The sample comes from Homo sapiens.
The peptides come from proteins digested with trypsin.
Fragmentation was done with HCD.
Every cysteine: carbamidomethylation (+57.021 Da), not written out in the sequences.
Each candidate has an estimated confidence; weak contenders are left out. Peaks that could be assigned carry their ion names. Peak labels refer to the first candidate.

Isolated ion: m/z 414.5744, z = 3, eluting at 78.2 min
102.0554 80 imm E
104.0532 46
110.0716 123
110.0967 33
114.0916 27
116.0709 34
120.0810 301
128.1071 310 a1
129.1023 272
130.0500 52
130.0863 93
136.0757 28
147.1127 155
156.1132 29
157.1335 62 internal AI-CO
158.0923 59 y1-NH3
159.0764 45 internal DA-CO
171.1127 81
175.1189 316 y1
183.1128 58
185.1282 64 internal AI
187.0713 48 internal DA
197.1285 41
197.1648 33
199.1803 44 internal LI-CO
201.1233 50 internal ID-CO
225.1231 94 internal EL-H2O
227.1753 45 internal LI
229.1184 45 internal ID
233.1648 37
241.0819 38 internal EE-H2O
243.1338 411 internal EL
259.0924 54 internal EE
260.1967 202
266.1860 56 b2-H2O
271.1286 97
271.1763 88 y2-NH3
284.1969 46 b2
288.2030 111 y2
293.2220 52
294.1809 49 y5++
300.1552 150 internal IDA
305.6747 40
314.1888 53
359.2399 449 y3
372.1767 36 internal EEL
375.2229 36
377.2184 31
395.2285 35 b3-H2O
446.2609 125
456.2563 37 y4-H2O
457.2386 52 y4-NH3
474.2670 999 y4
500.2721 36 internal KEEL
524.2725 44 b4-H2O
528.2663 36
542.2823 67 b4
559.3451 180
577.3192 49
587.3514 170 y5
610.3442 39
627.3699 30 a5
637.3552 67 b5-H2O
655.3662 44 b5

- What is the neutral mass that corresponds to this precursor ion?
  1240.701 Da, which is the difference m/z − 1.00728 multiplied by 3.

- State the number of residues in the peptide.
  Residues: 10.

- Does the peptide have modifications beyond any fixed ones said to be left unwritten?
  Yes; acetylation on the N-terminus.

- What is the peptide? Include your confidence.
  1. [Acetyl]-LKEELIDAIR | 0.99

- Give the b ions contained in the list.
  b2, b4 and b5.